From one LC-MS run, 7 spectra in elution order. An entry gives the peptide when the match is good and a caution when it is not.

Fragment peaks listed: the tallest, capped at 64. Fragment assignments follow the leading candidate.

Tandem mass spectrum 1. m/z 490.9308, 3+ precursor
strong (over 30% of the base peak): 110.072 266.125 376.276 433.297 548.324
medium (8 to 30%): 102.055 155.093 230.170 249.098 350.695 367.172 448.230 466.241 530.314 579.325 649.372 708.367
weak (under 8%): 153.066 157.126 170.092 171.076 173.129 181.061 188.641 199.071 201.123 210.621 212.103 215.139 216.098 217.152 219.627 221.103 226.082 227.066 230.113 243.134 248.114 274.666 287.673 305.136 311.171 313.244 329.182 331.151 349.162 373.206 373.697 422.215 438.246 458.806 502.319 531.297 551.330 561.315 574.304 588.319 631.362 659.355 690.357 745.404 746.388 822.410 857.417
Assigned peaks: 188.641 (y1²⁺), 217.152 (y2²⁺), 230.170 (intact tag), 274.666 (y3²⁺), 376.276 (y1), 433.297 (y2), 502.319 (a3), 530.314 (b3), 531.297 (y3-NH3), 548.324 (y3), 631.362 (y4-H2O), 649.372 (y4)
Shortlist: {"[TMT6plex]-AQTSDSTDGK[TMT6plex] isolated at M+3": "95%"}
Calculated monoisotopic mass: 1466.7618 Da

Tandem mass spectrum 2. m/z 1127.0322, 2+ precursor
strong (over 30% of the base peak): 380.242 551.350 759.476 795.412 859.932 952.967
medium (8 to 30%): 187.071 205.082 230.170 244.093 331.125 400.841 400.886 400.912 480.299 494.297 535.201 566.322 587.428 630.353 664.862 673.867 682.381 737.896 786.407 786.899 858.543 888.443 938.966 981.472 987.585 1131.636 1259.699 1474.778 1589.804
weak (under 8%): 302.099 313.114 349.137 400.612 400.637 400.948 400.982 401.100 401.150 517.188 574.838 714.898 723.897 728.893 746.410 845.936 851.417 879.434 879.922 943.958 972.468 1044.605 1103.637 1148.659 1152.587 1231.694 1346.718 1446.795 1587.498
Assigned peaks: 187.071 (y2-H2O), 205.082 (y2), 230.170 (intact tag), 244.093 (internal-QD), 302.099 (internal-DEG), 331.125 (y4-H2O), 349.137 (y4), 517.188 (y6-H2O), 535.201 (y6), 587.428 (b1), 664.862 (b9-H2O²⁺), 673.867 (b9²⁺), 728.893 (b10-H2O²⁺), 737.896 (b10²⁺), 759.476 (b3), 786.407 (b11-H2O²⁺), 786.899 (b11-NH3²⁺), 795.412 (b11²⁺), 851.417 (b12-NH3²⁺), 858.543 (b4), 859.932 (b12²⁺), 879.434 (b13-H2O²⁺), 879.922 (b13-NH3²⁺), 888.443 (b13²⁺), 943.958 (b14-H2O²⁺), 952.967 (b14²⁺), 972.468 (b15-H2O²⁺), 981.472 (b15²⁺), 987.585 (b5), 1044.605 (b6), 1103.637 (a7), 1131.636 (b7), 1231.694 (a8), 1259.699 (b8), 1346.718 (b9), 1446.795 (a10), 1474.778 (b10), 1589.804 (b11)
Shortlist: {"[TMT6plex]-K[TMT6plex]GDVEGSQSQDEGEGSGE": "99%"}
Calculated monoisotopic mass: 2252.0446 Da

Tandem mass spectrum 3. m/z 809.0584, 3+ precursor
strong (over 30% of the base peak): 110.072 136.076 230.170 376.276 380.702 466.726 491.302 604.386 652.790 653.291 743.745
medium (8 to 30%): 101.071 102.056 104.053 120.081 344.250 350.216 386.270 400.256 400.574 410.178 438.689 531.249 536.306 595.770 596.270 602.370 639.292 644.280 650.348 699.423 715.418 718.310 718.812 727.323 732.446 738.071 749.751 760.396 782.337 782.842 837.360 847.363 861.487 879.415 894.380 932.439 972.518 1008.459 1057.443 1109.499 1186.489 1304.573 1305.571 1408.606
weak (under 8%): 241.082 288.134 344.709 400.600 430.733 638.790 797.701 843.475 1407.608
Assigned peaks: 101.071 (immonium Q), 102.056 (immonium E), 104.053 (immonium M), 230.170 (intact tag), 376.276 (y1), 380.702 (b4²⁺), 386.270 (b1), 466.726 (b6²⁺), 491.302 (y2), 531.249 (b7²⁺), 595.770 (b8²⁺), 596.270 (b8²⁺+i), 604.386 (y3), 644.280 (b9-NH3²⁺), 652.790 (b9²⁺), 653.291 (b9²⁺+i), 715.418 (y4-NH3), 718.310 (b10²⁺), 718.812 (b10²⁺+i), 732.446 (y4), 760.396 (b4), 782.337 (b11²⁺), 782.842 (b11²⁺+i), 843.475 (y5-H2O), 861.487 (y5), 932.439 (b6), 972.518 (y6-NH3), 1304.573 (b9), 1305.571 (b9+i)
Shortlist: {"[TMT6plex]-RVC[Carbamidomethyl]DGDEENMQEQLDK[TMT6plex] isolated at M+1": "99%"}
Calculated monoisotopic mass: 2423.1463 Da

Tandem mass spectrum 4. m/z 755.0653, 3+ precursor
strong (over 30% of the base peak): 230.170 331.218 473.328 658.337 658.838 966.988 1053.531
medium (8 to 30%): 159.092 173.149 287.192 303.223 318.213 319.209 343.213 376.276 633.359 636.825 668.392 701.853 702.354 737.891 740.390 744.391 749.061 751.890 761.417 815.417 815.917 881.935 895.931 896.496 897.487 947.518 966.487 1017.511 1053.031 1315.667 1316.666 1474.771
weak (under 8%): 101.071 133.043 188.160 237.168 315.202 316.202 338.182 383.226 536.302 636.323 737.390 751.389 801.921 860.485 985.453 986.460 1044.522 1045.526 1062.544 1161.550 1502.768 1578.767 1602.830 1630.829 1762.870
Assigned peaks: 101.071 (immonium Q), 133.043 (immonium C(cam)), 159.092 (immonium W), 230.170 (intact tag), 237.168 (y2²⁺), 303.223 (a1), 331.218 (b1), 343.213 (b4²⁺), 376.276 (y1), 383.226 (b5-NH3²⁺), 473.328 (y2), 633.359 (y3), 658.337 (b9²⁺), 658.838 (b9²⁺+i), 668.392 (b4-NH3), 701.853 (b10²⁺), 702.354 (b10²⁺+i), 744.391 (y4-NH3), 749.061 (parent-NH3³⁺), 751.389 (b11²⁺), 751.890 (b11²⁺+i), 761.417 (y4), 815.417 (b12²⁺), 815.917 (b12²⁺+i), 860.485 (y5), 947.518 (y6), 966.487 (y14²⁺), 966.988 (y14²⁺+i), 1045.526 (y7-NH3), 1062.544 (y7), 1315.667 (b9), 1316.666 (b9+i)
Shortlist: {"[TMT6plex]-TPTRPMWTDSVQC[Carbamidomethyl]PK[TMT6plex] isolated at M+1": "99%"}
Calculated monoisotopic mass: 2261.1702 Da

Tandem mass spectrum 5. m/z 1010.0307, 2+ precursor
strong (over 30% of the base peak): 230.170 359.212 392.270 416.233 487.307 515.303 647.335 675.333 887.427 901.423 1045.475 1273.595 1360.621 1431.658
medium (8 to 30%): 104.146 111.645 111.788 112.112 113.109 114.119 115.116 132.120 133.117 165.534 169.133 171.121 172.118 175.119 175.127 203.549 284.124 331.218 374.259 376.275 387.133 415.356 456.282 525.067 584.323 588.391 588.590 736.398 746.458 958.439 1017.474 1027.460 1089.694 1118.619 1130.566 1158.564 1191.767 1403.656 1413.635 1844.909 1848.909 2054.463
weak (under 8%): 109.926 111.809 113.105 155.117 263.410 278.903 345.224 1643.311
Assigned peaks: 230.170 (intact tag), 284.124 (internal-PEG), 331.218 (a1), 359.212 (b1), 376.275 (y1), 387.133 (internal-C[Carbamidomethyl]PE), 416.233 (b2), 487.307 (a3), 515.303 (b3), 588.391 (y3), 647.335 (a4), 675.333 (b4), 746.458 (y5), 901.423 (b6), 958.439 (b7), 1027.460 (b8-H2O), 1045.475 (b8), 1118.619 (y9), 1130.566 (a9), 1158.564 (b9), 1273.595 (b10), 1360.621 (b11), 1403.656 (a12), 1413.635 (b12-H2O), 1431.658 (b12)
Shortlist: {"[TMT6plex]-EGVC[Carbamidomethyl]PEGSIDSAP[Oxidation]VK[TMT6plex]": "75%"}

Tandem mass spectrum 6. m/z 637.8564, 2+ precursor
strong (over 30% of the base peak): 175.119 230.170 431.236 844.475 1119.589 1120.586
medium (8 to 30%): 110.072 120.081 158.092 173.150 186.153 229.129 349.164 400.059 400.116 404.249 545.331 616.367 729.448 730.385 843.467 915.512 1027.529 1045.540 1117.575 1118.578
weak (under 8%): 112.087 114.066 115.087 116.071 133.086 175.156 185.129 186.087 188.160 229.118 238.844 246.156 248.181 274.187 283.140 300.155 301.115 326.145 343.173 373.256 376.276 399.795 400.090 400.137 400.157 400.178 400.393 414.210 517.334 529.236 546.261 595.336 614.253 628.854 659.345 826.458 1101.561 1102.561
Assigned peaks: 112.087 (immonium R-NH3), 158.092 (y1-NH3), 175.119 (y1), 185.129 (internal-LA), 186.087 (internal-AN), 229.118 (internal-ID), 229.129 (y2-NH3), 230.170 (intact tag), 246.156 (y2), 300.155 (internal-AID), 301.115 (internal-DAN), 343.173 (y3-NH3), 404.249 (a1), 414.210 (y4-NH3), 431.236 (y4), 517.334 (a2), 529.236 (y5-NH3), 545.331 (b2), 546.261 (y5), 616.367 (b3), 628.854 (parent-H2O²⁺), 659.345 (y6), 729.448 (b4), 730.385 (y7), 826.458 (b5-H2O), 843.467 (y8), 844.475 (b5), 915.512 (b6)
Shortlist: {"[TMT6plex]-W[Oxidation]LAIDANAR": "90%"}
Calculated monoisotopic mass: 1273.6982 Da

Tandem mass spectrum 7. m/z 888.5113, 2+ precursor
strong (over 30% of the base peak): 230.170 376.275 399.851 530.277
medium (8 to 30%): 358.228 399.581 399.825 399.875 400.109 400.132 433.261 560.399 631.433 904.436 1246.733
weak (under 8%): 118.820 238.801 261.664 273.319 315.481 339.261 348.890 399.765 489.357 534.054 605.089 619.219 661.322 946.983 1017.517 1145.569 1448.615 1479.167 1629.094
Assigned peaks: 230.170 (intact tag), 358.228 (b1), 376.275 (y1), 489.357 (y2), 530.277 (b3), 560.399 (y3), 631.433 (y4), 661.322 (b4), 904.436 (b7), 1017.517 (b8), 1145.569 (b9), 1246.733 (y10)
Shortlist: {"[TMT6plex]-QGN[Deamidated]MTAALQAALK[TMT6plex]": "98%"}
Calculated monoisotopic mass: 1775.0017 Da

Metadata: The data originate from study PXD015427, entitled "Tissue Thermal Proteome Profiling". Species: Rattus norvegicus. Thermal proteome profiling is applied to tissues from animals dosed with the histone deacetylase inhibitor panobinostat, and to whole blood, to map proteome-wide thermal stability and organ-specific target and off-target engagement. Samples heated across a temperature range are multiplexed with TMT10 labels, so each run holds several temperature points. Heated tissue or blood lysates processed with modified SP3, trypsin digestion, TMT10 labelling; shotgun LC-MS/MS on Q Exactive and Orbitrap Fusion Lumos. Proteins were cut into peptides with trypsin. Spectra were acquired by HCD fragmentation.